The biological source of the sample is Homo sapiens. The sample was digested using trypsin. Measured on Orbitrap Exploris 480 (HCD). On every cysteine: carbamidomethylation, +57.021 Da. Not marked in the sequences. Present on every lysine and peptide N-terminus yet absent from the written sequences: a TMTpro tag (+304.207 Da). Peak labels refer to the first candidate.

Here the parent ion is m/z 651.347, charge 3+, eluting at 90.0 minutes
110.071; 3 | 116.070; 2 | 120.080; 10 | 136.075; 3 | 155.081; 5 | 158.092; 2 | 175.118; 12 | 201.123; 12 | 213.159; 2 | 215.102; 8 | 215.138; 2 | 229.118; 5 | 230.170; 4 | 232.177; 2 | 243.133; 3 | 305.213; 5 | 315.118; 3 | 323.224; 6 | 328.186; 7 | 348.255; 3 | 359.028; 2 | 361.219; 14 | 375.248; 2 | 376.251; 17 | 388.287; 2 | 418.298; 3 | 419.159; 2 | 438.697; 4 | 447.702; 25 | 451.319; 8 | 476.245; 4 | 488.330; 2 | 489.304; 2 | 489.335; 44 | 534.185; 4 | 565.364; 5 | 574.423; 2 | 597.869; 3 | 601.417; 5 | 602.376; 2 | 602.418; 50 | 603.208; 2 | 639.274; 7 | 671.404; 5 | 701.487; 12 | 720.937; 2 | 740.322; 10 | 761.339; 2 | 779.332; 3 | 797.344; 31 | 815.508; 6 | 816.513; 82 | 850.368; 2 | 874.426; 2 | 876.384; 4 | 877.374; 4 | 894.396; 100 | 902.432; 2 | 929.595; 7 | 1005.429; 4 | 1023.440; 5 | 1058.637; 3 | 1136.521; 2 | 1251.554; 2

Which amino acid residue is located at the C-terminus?
Arginine, i.e. R.

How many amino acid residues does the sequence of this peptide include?
15 residues long.

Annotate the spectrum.
m/z 155.081: PG internal
m/z 158.092: y1-NH3
m/z 175.118: y1
m/z 201.123: DL-CO internal
m/z 213.159: LV internal
m/z 215.102: VD internal
m/z 215.138: LE-CO internal
m/z 229.118: DL internal
m/z 243.133: LE internal
m/z 305.213: tag ion
m/z 328.186: LVD internal
m/z 348.255: a1
m/z 361.219: y3
m/z 376.251: b1
m/z 419.159: PGTM[Dioxidation] internal
m/z 438.697: y8-H2O++
m/z 447.702: y8++
m/z 476.245: y4
m/z 489.335: b2
m/z 534.185: PGTM[Dioxidation]D internal
m/z 574.423: a3
m/z 602.418: b3
m/z 639.274: y5
m/z 701.487: b4
m/z 740.322: y6
m/z 779.332: y7-H2O
m/z 797.344: y7
m/z 816.513: b5
m/z 876.384: y8-H2O
m/z 877.374: y8-NH3
m/z 894.396: y8
m/z 929.595: b6
m/z 1005.429: y9-H2O
m/z 1023.440: y9
m/z 1058.637: b7
m/z 1136.521: y10
m/z 1251.554: y11

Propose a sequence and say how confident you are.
{"AILVDLEPGTM[Dioxidation]DSVR": "probable"}

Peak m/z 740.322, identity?
m/z 740.322 is identified as y6, representing the last 6 residues (TMDSVR), charge 1+.

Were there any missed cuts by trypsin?
No, none.

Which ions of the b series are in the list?
b1, b2, b3, b4, b5, b6 and b7.